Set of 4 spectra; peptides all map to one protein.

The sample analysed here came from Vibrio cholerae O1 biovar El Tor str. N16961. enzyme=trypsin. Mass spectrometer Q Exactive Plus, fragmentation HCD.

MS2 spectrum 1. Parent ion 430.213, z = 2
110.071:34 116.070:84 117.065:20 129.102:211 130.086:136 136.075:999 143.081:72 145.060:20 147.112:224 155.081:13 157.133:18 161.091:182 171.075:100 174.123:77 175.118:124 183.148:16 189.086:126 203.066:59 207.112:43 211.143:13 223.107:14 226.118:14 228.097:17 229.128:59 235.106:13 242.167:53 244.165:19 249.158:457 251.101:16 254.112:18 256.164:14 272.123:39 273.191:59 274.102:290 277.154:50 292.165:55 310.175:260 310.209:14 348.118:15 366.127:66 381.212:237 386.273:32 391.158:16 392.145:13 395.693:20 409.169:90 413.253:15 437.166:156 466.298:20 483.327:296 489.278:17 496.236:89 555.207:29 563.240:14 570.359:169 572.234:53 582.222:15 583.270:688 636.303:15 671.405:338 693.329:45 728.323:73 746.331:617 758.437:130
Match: IYSDAYK (prob. 0.99)
Assigned peaks:
mz,ion
147.112,y1 +K
310.175,y2 +Y
381.212,y3 +A
496.236,y4 +D
583.270,y5 +S
746.331,y6 +Y
277.154,b2 +IY
129.102,y1-H2O
130.086,y1-NH3
292.165,y2-H2O
728.323,y6-H2O
249.158,a2
203.066,internal-SD
207.112,internal-AY-CO
223.107,internal-YS-CO
235.106,internal-AY
251.101,internal-YS
274.102,internal-SDA
348.118,internal-YSD-H2O
366.127,internal-YSD
437.166,internal-YSDA
136.075,immonium Y

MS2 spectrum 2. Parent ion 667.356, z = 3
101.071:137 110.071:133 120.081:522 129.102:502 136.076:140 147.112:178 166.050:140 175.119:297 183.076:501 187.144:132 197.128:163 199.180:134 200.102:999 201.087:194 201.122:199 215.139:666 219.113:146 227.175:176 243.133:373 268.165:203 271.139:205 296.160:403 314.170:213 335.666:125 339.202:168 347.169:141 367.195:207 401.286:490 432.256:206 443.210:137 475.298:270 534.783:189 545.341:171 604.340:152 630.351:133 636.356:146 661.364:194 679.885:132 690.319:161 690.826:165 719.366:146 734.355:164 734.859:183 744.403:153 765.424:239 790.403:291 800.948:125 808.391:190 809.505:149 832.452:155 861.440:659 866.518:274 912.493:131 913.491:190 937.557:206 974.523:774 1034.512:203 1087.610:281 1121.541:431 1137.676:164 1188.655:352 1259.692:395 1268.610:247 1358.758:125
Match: AQAELEVATILAEADKTAR (prob. 0.90)
Assigned peaks:
mz,ion
175.119,y1 +R
475.298,y4 +KTA
661.364,y6 +AD
790.403,y7 +E
861.440,y8 +A
974.523,y9 +L
1087.610,y10 +I
1188.655,y11 +T
1259.692,y12 +A
630.351,y12^2
1358.758,y13 +V
679.885,y13^2
744.403,y14^2 +E
800.948,y15^2 +L
200.102,b2 +AQ
271.139,b3 +A
183.076,b2-NH3
296.160,internal-AEL-H2O
314.170,internal-AEL
443.210,internal-AELE
101.071,immonium Q

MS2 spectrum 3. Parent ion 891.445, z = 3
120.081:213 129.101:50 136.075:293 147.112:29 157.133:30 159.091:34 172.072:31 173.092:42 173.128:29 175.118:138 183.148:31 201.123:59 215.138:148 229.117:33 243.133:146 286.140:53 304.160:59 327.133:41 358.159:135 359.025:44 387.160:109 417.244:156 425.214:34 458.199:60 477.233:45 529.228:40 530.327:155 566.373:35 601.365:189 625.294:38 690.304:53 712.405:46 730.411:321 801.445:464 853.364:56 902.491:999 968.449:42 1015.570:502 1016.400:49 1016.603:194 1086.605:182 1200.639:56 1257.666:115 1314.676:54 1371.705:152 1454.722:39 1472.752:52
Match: IEDFGQYYLATGGGNALTAEALLER (prob. 0.99)
Assigned peaks:
mz,ion
175.118,y1 +R
304.160,y2 +E
417.244,y3 +L
530.327,y4 +L
601.365,y5 +A
730.411,y6 +E
801.445,y7 +A
902.491,y8 +T
1015.570,y9 +L
1086.605,y10 +A
1200.639,y11 +N
1257.666,y12 +G
1314.676,y13 +G
1371.705,y14 +G
1472.752,y15 +T
243.133,b2 +IE
358.159,b3 +D
690.304,b6 +FGQ
853.364,b7 +Y
712.405,y6-H2O
215.138,a2
172.072,internal-GN
173.092,internal-AT
327.133,internal-YY
120.081,immonium F
136.075,immonium Y

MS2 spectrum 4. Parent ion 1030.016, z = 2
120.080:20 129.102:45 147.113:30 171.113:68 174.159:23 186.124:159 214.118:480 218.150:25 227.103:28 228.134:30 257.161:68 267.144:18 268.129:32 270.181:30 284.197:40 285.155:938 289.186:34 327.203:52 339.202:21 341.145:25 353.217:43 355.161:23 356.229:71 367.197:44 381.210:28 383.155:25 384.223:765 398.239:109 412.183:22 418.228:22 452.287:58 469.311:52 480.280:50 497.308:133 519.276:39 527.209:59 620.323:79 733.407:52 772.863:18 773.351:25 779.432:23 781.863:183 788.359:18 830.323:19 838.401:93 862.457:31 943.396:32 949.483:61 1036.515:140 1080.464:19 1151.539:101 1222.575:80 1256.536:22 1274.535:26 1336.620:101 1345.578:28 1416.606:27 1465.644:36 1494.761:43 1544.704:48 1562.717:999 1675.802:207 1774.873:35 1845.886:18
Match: NVAVLPENADSSELTTEAAK (prob. 0.99)
Assigned peaks:
mz,ion
147.113,y1 +K
218.150,y2 +A
289.186,y3 +A
418.228,y4 +E
519.276,y5 +T
620.323,y6 +T
733.407,y7 +L
862.457,y8 +E
949.483,y9 +S
1036.515,y10 +S
1151.539,y11 +D
1222.575,y12 +A
1336.620,y13 +N
1562.717,y15 +PE
781.863,y15^2
1675.802,y16 +L
838.401,y16^2
1774.873,y17 +V
1845.886,y18 +A
214.118,b2 +NV
285.155,b3 +A
384.223,b4 +V
497.308,b5 +L
129.102,y1-H2O
1544.704,y15-H2O
772.863,y15-H2O^2
773.351,y15-NH3^2
267.144,b3-H2O
268.129,b3-NH3
367.197,b4-NH3
480.280,b5-NH3
186.124,a2
257.161,a3
356.229,a4
469.311,a5
171.113,internal-VA
227.103,internal-PE
270.181,internal-VAV
284.197,internal-AVL
341.145,internal-PEN
412.183,internal-PENA
527.209,internal-PENAD

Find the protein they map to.
Protein HflC (hflC, Q9KV08).

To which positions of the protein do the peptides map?
IEDFGQYYLATGGGNALTAEALLER (97-121), NVAVLPENADSSELTTEAAK (145-164), AQAELEVATILAEADKTAR (242-260), IYSDAYK (273-279).

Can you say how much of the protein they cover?
Coverage: 71 of 326 residues, 22%.